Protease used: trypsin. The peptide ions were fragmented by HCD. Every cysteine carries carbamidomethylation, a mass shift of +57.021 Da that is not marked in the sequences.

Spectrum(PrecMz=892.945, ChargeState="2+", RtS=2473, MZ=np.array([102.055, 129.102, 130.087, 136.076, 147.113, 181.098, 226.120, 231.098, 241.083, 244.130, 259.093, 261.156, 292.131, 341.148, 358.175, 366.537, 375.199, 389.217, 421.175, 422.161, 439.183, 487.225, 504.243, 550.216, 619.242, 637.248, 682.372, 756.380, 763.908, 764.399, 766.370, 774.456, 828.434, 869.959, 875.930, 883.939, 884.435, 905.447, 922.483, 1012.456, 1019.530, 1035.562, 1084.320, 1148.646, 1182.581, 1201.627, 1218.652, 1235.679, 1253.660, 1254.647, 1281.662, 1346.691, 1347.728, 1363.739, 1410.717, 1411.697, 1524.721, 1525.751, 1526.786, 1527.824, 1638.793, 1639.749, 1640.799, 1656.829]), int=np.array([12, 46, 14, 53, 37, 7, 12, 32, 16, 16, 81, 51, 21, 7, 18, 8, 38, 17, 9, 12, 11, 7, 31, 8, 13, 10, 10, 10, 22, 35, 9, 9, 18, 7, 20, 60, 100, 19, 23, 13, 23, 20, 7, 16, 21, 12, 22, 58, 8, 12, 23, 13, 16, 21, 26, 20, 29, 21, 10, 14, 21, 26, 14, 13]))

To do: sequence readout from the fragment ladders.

The 2+ precursor ion, m/z 892.945, has neutral mass 1783.875 Da.

Starting from water plus a proton (19.018), the y series reads from the C-terminus:
y1 147.113: +128.095 = K
y2 261.156: +114.043 = N
y3 375.199: +114.043 = N
y4 504.243: +129.044 = E
y6 766.370: +262.127 = a gap consistent with V + Y
y7 922.483: +156.113 = R
y8 1035.562: +113.079 = L/I
y9 1148.646: +113.084 = L/I
y10 1235.679: +87.033 = S
y11 1363.739: +128.060 = Q
y12 1526.786: +163.047 = Y
Spacing between the final y ion and MH+: 258.10 = maybe E + E

b-ion series, N-terminus onward, starting at 1.007 (a proton):
b2 259.093: +258.086 = maybe E + E
b3 422.161: +163.068 = Y
b4 550.216: +128.055 = Q
b5 637.248: +87.032 = S
b? 1019.530: +382.282 = residues not identified by this step
b? 1182.581: +163.051 = Y
b? 1281.662: +99.081 = V
b? 1410.717: +129.055 = E
b? 1638.793: +228.076 = a gap consistent with M + P, or N + N
Gap between the last b ion and the whole peptide (MH+, less water): 128.08 = K

The steps fix <258.086>YQSLLRYVENNK, where a mass stands for residues that they leave open. Any L could be I.

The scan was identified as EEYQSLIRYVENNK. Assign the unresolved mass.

258.086: EE, 258.085 by calculation
Its calculated mass is 1783.874 Da, and the precursor gives 1783.875.

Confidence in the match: near certain, 99%
Explained peaks:
147.113,y1
261.156,y2
375.199,y3
504.243,y4
766.370,y6
922.483,y7
1035.562,y8
1148.646,y9
1235.679,y10
1363.739,y11
682.372,y11^2
1526.786,y12
763.908,y12^2
828.434,y13^2
259.093,b2
422.161,b3
550.216,b4
637.248,b5
1019.530,b8
1182.581,b9
1281.662,b10
1410.717,b11
1524.721,b12
1638.793,b13
129.102,y1-H2O
130.087,y1-NH3
244.130,y2-NH3
358.175,y3-NH3
905.447,y7-NH3
1218.652,y10-NH3
1346.691,y11-NH3
241.083,b2-H2O
619.242,b5-H2O
102.055,a1
231.098,a2
1253.660,a10
883.939,prec-H2O^2
884.435,prec-NH3^2
292.131,internal-YQ
421.175,internal-EYQ
136.076,imm. Y